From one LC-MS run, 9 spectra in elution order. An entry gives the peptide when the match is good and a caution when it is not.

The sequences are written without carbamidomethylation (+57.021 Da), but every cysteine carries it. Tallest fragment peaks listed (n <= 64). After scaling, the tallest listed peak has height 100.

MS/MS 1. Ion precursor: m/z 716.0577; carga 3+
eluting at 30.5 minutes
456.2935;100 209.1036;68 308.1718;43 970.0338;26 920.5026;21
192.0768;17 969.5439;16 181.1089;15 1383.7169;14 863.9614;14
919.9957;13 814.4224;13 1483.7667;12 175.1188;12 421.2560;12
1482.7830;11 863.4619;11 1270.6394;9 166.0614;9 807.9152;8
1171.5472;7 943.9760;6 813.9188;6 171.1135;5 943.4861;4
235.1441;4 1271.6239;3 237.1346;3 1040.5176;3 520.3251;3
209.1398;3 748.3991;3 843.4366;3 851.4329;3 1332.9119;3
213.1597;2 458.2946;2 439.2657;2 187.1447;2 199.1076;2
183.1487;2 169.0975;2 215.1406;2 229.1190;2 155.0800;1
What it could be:
1. AHVIVMAATNRPNSIDPALR	0.90
Formula: C92H156N30O27S
Peak annotations:
456.2935;100 [y4] 209.1036;68 [b2] 308.1718;43 [b3] 970.0338;26 [?] 920.5026;21 [y17^2 isotope]
192.0768;17 [?] 969.5439;16 [?] 181.1089;15 [a2] 1383.7169;14 [?] 863.9614;14 [y16^2 isotope]
919.9957;13 [y17^2] 814.4224;13 [?] 1483.7667;12 [?] 175.1188;12 [y1] 421.2560;12 [b4]
1482.7830;11 [?] 863.4619;11 [y16^2] 1270.6394;9 [?] 166.0614;9 [?] 807.9152;8 [?]
1171.5472;7 [?] 943.9760;6 [?] 813.9188;6 [y15^2] 171.1135;5 [?] 943.4861;4 [?]
235.1441;4 [?] 1271.6239;3 [?] 237.1346;3 [internal HV] 1040.5176;3 [?] 520.3251;3 [b5]
209.1398;3 [internal HV-CO] 748.3991;3 [y14^2] 843.4366;3 [?] 851.4329;3 [?] 1332.9119;3 [?]
213.1597;2 [internal VI] 458.2946;2 [?] 439.2657;2 [y4-NH3] 187.1447;2 [?] 199.1076;2 [?]
183.1487;2 [?] 169.0975;2 [internal PA] 215.1406;2 [?] 229.1190;2 [internal ID] 155.0800;1 [?]

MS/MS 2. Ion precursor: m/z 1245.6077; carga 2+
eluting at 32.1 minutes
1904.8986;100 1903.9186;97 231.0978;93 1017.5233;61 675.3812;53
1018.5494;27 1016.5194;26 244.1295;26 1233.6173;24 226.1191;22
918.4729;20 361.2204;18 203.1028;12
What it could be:
1. TEIDKPSQMQVTDVQDNSISVR	0.90
Formula: C102H172N30O40S
Peak annotations:
1904.8986;100 [?] 1903.9186;97 [y17] 231.0978;93 [b2] 1017.5233;61 [y9] 675.3812;53 [y6]
1018.5494;27 [?] 1016.5194;26 [y18^2] 244.1295;26 [internal DK] 1233.6173;24 [y11] 226.1191;22 [?]
918.4729;20 [y8] 361.2204;18 [y3] 203.1028;12 [a2]

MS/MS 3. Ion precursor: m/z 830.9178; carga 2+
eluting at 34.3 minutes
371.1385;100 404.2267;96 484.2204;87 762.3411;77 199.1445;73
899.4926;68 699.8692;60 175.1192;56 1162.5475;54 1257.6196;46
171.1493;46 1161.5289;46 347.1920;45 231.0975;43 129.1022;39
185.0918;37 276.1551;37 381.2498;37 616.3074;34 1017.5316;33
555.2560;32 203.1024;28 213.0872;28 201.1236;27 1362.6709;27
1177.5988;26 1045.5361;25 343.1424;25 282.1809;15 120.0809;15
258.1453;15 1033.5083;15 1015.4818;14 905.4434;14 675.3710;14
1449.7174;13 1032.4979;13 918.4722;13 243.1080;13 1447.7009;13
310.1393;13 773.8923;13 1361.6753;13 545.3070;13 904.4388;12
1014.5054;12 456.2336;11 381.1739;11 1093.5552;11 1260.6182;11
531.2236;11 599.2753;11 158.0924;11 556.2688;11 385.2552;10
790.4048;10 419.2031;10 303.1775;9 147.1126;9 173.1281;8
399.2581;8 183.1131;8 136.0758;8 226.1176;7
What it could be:
1. FDREVDIGIPDATGR	0.99
Formula: C71H113N21O25
Peak annotations:
371.1385;100 [?] 404.2267;96 [y4] 484.2204;87 [?] 762.3411;77 [b6] 199.1445;73 [?]
899.4926;68 [y9] 699.8692;60 [y13^2] 175.1192;56 [y1] 1162.5475;54 [?] 1257.6196;46 [b11]
171.1493;46 [?] 1161.5289;46 [?] 347.1920;45 [?] 231.0975;43 [?] 129.1022;39 [?]
185.0918;37 [?] 276.1551;37 [?] 381.2498;37 [internal IGIP] 616.3074;34 [y6] 1017.5316;33 [a9]
555.2560;32 [?] 203.1024;28 [?] 213.0872;28 [?] 201.1236;27 [?] 1362.6709;27 [?]
1177.5988;26 [?] 1045.5361;25 [b9] 343.1424;25 [?] 282.1809;15 [?] 120.0809;15 [Imm-F]
258.1453;15 [?] 1033.5083;15 [?] 1015.4818;14 [?] 905.4434;14 [?] 675.3710;14 [?]
1449.7174;13 [?] 1032.4979;13 [?] 918.4722;13 [?] 243.1080;13 [?] 1447.7009;13 [?]
310.1393;13 [?] 773.8923;13 [?] 1361.6753;13 [?] 545.3070;13 [?] 904.4388;12 [?]
1014.5054;12 [y10] 456.2336;11 [?] 381.1739;11 [?] 1093.5552;11 [?] 1260.6182;11 [?]
531.2236;11 [b4-NH3] 599.2753;11 [y6-NH3] 158.0924;11 [y1-NH3] 556.2688;11 [?] 385.2552;10 [?]
790.4048;10 [?] 419.2031;10 [b3] 303.1775;9 [?] 147.1126;9 [?] 173.1281;8 [?]
399.2581;8 [?] 183.1131;8 [?] 136.0758;8 [?] 226.1176;7 [?]
Likely also present: VVVTVEQTEEELQR (2+), giving b2 199.14, y2 303.18, b4 399.26, y4 545.31, y7 904.44, y8 1032.50

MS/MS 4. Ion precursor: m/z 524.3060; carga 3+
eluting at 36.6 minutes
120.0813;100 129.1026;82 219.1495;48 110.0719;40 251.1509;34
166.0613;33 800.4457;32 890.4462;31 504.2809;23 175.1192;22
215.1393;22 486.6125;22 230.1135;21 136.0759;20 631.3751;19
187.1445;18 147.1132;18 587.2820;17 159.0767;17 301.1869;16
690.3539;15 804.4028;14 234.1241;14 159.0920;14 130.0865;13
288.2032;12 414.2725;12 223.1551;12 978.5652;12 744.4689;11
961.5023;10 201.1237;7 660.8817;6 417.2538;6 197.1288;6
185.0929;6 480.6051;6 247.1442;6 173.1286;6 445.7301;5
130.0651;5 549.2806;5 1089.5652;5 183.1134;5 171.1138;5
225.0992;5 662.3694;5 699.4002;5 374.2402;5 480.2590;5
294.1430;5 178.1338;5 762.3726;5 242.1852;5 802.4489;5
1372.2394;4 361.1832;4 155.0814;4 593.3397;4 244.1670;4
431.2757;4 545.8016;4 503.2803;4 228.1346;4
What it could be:
1. IHSAALSFLKENLK	0.99
Formula: C72H119N19O20
Peak annotations:
120.0813;100 [Imm-F] 129.1026;82 [y1-H2O] 219.1495;48 [?] 110.0719;40 [Imm-H] 251.1509;34 [b2]
166.0613;33 [?] 800.4457;32 [?] 890.4462;31 [?] 504.2809;23 [?] 175.1192;22 [?]
215.1393;22 [?] 486.6125;22 [y13^3] 230.1135;21 [internal SAA] 136.0759;20 [?] 631.3751;19 [y5]
187.1445;18 [?] 147.1132;18 [y1] 587.2820;17 [?] 159.0767;17 [?] 301.1869;16 [?]
690.3539;15 [?] 804.4028;14 [?] 234.1241;14 [?] 159.0920;14 [?] 130.0865;13 [y1-NH3]
288.2032;12 [?] 414.2725;12 [?] 223.1551;12 [a2] 978.5652;12 [y8] 744.4689;11 [y6]
961.5023;10 [?] 201.1237;7 [?] 660.8817;6 [y12^2] 417.2538;6 [?] 197.1288;6 [?]
185.0929;6 [?] 480.6051;6 [?] 247.1442;6 [?] 173.1286;6 [?] 445.7301;5 [?]
130.0651;5 [?] 549.2806;5 [?] 1089.5652;5 [?] 183.1134;5 [?] 171.1138;5 [?]
225.0992;5 [?] 662.3694;5 [b7-H2O] 699.4002;5 [?] 374.2402;5 [y3] 480.2590;5 [b5]
294.1430;5 [?] 178.1338;5 [?] 762.3726;5 [?] 242.1852;5 [y2-H2O] 802.4489;5 [?]
1372.2394;4 [?] 361.1832;4 [?] 155.0814;4 [?] 593.3397;4 [b6] 244.1670;4 [?]
431.2757;4 [?] 545.8016;4 [?] 503.2803;4 [y4] 228.1346;4 [?]

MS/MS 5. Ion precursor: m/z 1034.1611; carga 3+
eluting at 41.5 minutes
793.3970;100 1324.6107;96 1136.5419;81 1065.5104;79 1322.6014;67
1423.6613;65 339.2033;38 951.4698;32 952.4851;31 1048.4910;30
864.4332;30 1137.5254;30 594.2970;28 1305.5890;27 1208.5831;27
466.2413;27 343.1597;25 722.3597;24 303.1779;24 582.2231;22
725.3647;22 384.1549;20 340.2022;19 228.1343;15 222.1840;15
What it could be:
1. (-17.03)-QSGQTDPLQKEEVQAGVDAANSAAQQYQR	0.90
Formula: C128H202N40O50
Peak annotations:
793.3970;100 [y6] 1324.6107;96 [b12] 1136.5419;81 [y10] 1065.5104;79 [y9] 1322.6014;67 [y12]
1423.6613;65 [b13] 339.2033;38 [internal PLQ] 951.4698;32 [y8] 952.4851;31 [?] 1048.4910;30 [b10-H2O]
864.4332;30 [y7] 1137.5254;30 [y21-NH3^2] 594.2970;28 [y4] 1305.5890;27 [y12-NH3] 1208.5831;27 [?]
466.2413;27 [y3] 343.1597;25 [internal AGVD] 722.3597;24 [y5] 303.1779;24 [y2] 582.2231;22 [b6-H2O]
725.3647;22 [?] 384.1549;20 [b4] 340.2022;19 [?] 228.1343;15 [internal VQ] 222.1840;15 [?]

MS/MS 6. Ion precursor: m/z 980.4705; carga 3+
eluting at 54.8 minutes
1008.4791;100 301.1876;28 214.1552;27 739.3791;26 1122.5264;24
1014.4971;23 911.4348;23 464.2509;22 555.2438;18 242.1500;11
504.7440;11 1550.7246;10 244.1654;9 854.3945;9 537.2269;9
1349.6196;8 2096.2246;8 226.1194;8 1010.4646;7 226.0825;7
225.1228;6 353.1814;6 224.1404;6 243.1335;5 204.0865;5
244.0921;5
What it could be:
1. QLENSLNEFGEKWELNPGDGAFYGPK	0.90
Formula: C133H191N33O43
Peak annotations:
1008.4791;100 [y10] 301.1876;28 [y3] 214.1552;27 [a2] 739.3791;26 [y7] 1122.5264;24 [y11]
1014.4971;23 [?] 911.4348;23 [y9] 464.2509;22 [y4] 555.2438;18 [b5-NH3] 242.1500;11 [b2]
504.7440;11 [y10^2] 1550.7246;10 [y14] 244.1654;9 [y2] 854.3945;9 [?] 537.2269;9 [?]
1349.6196;8 [y24^2] 2096.2246;8 [?] 226.1194;8 [?] 1010.4646;7 [?] 226.0825;7 [internal EN-H2O]
225.1228;6 [b2-NH3] 353.1814;6 [b3-H2O] 224.1404;6 [b2-H2O] 243.1335;5 [internal LE] 204.0865;5 [?]
244.0921;5 [internal EN]

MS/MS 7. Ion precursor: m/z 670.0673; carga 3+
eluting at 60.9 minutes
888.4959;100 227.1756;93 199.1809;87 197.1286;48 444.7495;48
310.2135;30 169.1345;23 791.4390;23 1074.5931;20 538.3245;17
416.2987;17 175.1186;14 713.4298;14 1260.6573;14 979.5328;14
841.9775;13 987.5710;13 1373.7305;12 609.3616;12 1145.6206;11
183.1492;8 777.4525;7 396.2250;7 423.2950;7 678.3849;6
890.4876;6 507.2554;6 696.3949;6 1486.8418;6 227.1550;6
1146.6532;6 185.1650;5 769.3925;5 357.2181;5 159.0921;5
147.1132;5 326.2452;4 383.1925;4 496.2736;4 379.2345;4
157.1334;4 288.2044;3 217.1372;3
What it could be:
1. LIVPVLLDASVPPYDKIR	0.99
Formula: C95H158N22O25
Peak annotations:
888.4959;100 [y7] 227.1756;93 [b2] 199.1809;87 [a2] 197.1286;48 [internal VP] 444.7495;48 [y7^2]
310.2135;30 [internal IVP] 169.1345;23 [internal VP-CO] 791.4390;23 [y6] 1074.5931;20 [y9] 538.3245;17 [internal PVLLD]
416.2987;17 [y3] 175.1186;14 [y1] 713.4298;14 [?] 1260.6573;14 [y11] 979.5328;14 [?]
841.9775;13 [y15^2] 987.5710;13 [y8] 1373.7305;12 [y12] 609.3616;12 [internal PVLLDA] 1145.6206;11 [y10]
183.1492;8 [?] 777.4525;7 [?] 396.2250;7 [y6^2] 423.2950;7 [b4] 678.3849;6 [?]
890.4876;6 [?] 507.2554;6 [?] 696.3949;6 [?] 1486.8418;6 [y13] 227.1550;6 [?]
1146.6532;6 [?] 185.1650;5 [?] 769.3925;5 [?] 357.2181;5 [?] 159.0921;5 [?]
147.1132;5 [?] 326.2452;4 [b3] 383.1925;4 [?] 496.2736;4 [?] 379.2345;4 [?]
157.1334;4 [?] 288.2044;3 [y2] 217.1372;3 [?]

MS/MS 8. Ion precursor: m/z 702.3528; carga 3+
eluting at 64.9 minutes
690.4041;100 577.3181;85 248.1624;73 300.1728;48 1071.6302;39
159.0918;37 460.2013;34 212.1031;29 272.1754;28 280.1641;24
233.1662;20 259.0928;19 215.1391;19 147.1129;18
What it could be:
1. IWCFGPDGTGPNILTDITK	0.90
Formula: C95H145N23O29S
Peak annotations:
690.4041;100 [y6] 577.3181;85 [y5] 248.1624;73 [y2] 300.1728;48 [b2] 1071.6302;39 [?]
159.0918;37 [Imm-W] 460.2013;34 [b3] 212.1031;29 [internal PN] 272.1754;28 [a2] 280.1641;24 [?]
233.1662;20 [?] 259.0928;19 [?] 215.1391;19 [internal LT] 147.1129;18 [y1]

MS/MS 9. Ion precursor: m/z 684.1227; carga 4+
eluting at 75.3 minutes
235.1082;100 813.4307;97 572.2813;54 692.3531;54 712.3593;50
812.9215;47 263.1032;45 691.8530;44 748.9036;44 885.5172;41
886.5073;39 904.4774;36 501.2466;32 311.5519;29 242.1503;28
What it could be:
1. LTKEEALHPDTFIQLALQLAYYR	0.60
Peak annotations:
235.1082;100 [?] 813.4307;97 [y6] 572.2813;54 [y4] 692.3531;54 [b12^2 isotope] 712.3593;50 [?]
812.9215;47 [?] 263.1032;45 [?] 691.8530;44 [b12^2] 748.9036;44 [?] 885.5172;41 [?]
886.5073;39 [?] 904.4774;36 [b16^2] 501.2466;32 [y3] 311.5519;29 [?] 242.1503;28 [?]

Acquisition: The analysed material came from Mus musculus. Conditions of this sample: strain: GAN-KP gastric cancer cells; material: extracellular vesicles from conditioned medium. The sample was digested using trypsin. Acquired on Q Exactive.